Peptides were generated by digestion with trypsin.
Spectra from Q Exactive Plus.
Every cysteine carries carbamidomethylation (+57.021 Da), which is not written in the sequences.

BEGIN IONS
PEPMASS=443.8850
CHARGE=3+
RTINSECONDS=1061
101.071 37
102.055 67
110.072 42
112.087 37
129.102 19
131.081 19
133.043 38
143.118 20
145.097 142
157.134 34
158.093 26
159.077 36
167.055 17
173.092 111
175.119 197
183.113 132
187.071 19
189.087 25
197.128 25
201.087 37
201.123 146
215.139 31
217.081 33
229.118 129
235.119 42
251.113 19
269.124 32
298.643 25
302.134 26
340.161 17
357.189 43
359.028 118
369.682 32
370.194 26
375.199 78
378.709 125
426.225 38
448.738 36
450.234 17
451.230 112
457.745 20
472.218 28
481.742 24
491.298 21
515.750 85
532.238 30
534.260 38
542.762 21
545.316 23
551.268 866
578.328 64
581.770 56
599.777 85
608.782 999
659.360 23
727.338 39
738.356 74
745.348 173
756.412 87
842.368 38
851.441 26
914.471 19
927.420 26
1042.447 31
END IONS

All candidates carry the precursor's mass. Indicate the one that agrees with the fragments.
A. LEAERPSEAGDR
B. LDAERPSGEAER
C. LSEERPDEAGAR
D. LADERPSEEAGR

Choice B (LDAERPSGEAER). Compare the matched b and y ions: 2 for A, 8 for B, 3 for C and 5 for D.

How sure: confident
Peak labels: 102.055 -> imm(E); 112.087 -> imm(R-NH3); 158.093 -> y1-NH3; 159.077 -> DA-CO internal; 173.092 -> AE-CO internal; 175.119 -> y1; 187.071 -> DA internal; 201.087 -> AE internal; 201.123 -> a2; 229.118 -> b2; 357.189 -> y3-H2O; 375.199 -> y3; 451.230 -> y8²⁺; 472.218 -> DAER internal; 515.750 -> y9²⁺; 551.268 -> y10²⁺; 599.777 -> y11-H2O²⁺; 608.782 -> y11²⁺; 727.338 -> y7-H2O; 745.348 -> y7